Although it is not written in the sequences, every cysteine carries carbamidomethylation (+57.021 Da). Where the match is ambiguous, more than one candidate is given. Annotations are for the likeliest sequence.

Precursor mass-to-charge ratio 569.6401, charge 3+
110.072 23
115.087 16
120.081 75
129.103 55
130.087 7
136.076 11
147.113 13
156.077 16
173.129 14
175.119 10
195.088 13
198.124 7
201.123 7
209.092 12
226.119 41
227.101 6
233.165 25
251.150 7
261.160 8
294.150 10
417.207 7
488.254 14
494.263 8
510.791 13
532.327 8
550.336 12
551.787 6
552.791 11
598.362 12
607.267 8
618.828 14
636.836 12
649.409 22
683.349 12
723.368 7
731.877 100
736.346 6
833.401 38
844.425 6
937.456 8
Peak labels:
147.113,y1
736.346,y7
833.401,y8
417.207,y8^2
251.150,b2
550.336,b5
649.409,b6
129.103,y1-H2O
130.087,y1-NH3
532.327,b5-H2O
110.072,immonium H
Call: IHVSLVPQPSSTGEQK
How sure: 90%
Modifications: none; Monoisotopic mass: 1705.8999 Da; Matched intensity: 28%; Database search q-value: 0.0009; Precursor neutral mass: 1705.898 Da; Cleavage: one end was not made by the enzyme; Stretches of unproven order: I1-H2, V3-L5, P7-Q8, S10-Q15

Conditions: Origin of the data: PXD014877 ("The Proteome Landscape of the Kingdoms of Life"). Recorded for this sample: organism: Gallus gallus; fraction: high-pH fraction 7. Proteolytic enzyme: trypsin. For these measurements the instrument was Q Exactive and fragmentation was done by HCD.